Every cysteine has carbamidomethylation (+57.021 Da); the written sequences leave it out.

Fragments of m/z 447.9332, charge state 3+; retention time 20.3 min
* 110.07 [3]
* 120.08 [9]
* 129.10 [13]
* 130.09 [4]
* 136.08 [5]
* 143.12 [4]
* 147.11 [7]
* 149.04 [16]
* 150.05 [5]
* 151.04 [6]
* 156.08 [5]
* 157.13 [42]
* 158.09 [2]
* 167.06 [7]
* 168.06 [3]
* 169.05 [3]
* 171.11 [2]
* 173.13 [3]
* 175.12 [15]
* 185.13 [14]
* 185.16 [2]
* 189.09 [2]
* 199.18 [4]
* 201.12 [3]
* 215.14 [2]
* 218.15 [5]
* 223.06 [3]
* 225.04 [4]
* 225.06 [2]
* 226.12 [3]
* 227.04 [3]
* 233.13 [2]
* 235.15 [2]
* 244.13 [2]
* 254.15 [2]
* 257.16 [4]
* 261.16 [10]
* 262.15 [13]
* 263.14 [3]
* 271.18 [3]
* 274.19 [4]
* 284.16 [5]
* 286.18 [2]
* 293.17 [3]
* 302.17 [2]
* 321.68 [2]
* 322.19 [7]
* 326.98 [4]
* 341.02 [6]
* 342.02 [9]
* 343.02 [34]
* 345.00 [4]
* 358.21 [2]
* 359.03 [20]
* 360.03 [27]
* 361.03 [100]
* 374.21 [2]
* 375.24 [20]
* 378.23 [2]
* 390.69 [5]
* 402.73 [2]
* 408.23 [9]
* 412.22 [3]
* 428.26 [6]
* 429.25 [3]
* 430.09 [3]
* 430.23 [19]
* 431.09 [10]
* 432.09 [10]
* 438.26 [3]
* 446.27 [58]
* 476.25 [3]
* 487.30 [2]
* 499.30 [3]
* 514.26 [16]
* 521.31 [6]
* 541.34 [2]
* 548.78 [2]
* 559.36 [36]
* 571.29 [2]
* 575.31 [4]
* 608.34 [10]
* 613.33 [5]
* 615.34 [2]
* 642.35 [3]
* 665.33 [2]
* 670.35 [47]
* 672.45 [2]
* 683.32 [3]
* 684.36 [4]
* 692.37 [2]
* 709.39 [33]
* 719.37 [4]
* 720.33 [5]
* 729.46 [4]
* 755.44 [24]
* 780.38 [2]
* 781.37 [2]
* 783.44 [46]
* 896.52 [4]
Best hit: LREDVGLLATVR
Confidence: 0.99
Modified residues: none
Chemical formula: C58H104N18O18
Theoretical neutral mass: 1340.7776 Da
Error: +0.1 ppm
Matched intensity: 34%
Cleavages seen: 8 of 11
Protein: Probable D-methionine-binding lipoprotein MetQ (metQ, Q9KTJ7)
Residues: 157-168
Precursor neutral mass: 1340.778 Da
Residues whose order the peaks leave open: L1-D4
What each peak is: 175.12: y1+; 274.19: y2+; 375.24: y3+; 446.27: y4+; 559.36: y5+; 672.45: y6+; 729.46: y7+; 514.26: b4+; 613.33: b5+; 670.35: b6+; 783.44: b7+; 896.52: b8+; 158.09: y1-NH3+; 257.16: y2-NH3+; 358.21: y3-NH3+; 428.26: y4-H2O+; 429.25: y4-NH3+; 541.34: y5-H2O+; 271.18: y5-H2O++; 642.35: a6+; 755.44: a7+
Probably mixed in: ALTSLFNK, 2+, precursor 447.26. Ions: 147.11: y1+; 185.13: b2+; 261.16: y2+; 286.18: b3+; 408.23: y3+; 521.31: y4+; 608.34: y5+; 709.39: y6+

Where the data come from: This sample is of Vibrio cholerae O1 biovar El Tor str. N16961 origin. Sample conditions: strain: N16961; material: membrane fraction; fraction: gel band 10. Digestion was done with trypsin. Instrument used: Orbitrap Fusion Lumos.